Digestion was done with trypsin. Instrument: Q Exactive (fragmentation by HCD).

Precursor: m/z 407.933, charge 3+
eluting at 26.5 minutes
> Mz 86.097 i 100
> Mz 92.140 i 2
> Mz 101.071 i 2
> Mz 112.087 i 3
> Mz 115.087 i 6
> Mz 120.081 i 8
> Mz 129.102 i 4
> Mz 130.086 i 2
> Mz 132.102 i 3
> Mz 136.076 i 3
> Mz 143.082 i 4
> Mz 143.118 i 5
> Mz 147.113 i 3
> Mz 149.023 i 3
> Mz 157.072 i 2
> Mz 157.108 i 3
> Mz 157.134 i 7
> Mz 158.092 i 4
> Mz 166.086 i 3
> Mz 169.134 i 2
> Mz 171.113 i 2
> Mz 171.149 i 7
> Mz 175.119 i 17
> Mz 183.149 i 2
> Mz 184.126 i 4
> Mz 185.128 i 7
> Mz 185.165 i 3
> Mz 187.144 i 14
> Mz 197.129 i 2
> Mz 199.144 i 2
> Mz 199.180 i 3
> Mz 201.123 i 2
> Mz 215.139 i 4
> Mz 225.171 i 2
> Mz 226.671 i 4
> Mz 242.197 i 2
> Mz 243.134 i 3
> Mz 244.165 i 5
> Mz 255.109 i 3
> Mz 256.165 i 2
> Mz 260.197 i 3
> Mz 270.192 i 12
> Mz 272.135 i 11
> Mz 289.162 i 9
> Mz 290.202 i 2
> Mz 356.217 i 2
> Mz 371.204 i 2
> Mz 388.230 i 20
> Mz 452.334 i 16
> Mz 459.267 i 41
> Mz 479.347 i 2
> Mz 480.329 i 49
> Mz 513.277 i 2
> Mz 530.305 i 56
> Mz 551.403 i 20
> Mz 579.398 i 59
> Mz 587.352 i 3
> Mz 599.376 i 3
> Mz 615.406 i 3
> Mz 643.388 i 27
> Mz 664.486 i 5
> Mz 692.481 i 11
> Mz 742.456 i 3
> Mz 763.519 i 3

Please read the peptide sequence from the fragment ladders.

A neutral mass of 1220.777 Da follows from the precursor at m/z 407.933 with charge 3+.

y series, C-terminal residue first, counted from water plus a proton (19.018):
y1 175.119: +156.101 = R
y2 289.162: +114.043 = N
y3 388.230: +99.068 = V
y4 459.267: +71.037 = A
y5 530.305: +71.038 = A
y6 643.388: +113.083 = L/I
y7 742.456: +99.068 = V
Taking the last y ion from MH+ leaves 479.33 = a stretch of undetermined residues

b series read N-terminus first; origin at a proton (1.007):
b2 270.192: +269.185 = maybe L/I + R; order not shown
b4 480.329: +210.137 = maybe L/I + P; order not shown
b5 579.398: +99.069 = V
b6 692.481: +113.083 = L/I
b7 763.519: +71.038 = A

What the steps support is {269.185}{210.137}VLAAVNR; they leave the rest open. Any L could be I.

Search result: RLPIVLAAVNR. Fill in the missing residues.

- RL: calculated 269.185, observed 269.185
- PI: calculated 210.137, observed 210.137
The whole peptide comes to 1220.772 Da, against 1220.777 measured.

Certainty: very strong
Marked peaks: 86.097 [L/I immonium] | 112.087 [R-NH3 immonium] | 115.087 [internal AA-CO] | 143.082 [internal AA] | 143.118 [internal AV-CO] | 157.108 [y1-H2O] | 157.134 [internal LA-CO] | 158.092 [y1-NH3] | 171.113 [internal AV] | 175.119 [y1] | 184.126 [b3 2+] | 185.128 [internal LA] | 242.197 [a2] | 256.165 [internal LAA] | 270.192 [b2] | 272.135 [y2-NH3] | 289.162 [y2] | 290.202 [b5 2+] | 371.204 [y3-NH3] | 388.230 [y3] | 452.334 [a4] | 459.267 [y4] | 480.329 [b4] | 513.277 [y5-NH3] | 530.305 [y5] | 551.403 [a5] | 579.398 [b5] | 643.388 [y6] | 664.486 [a6] | 692.481 [b6] | 742.456 [y7] | 763.519 [b7]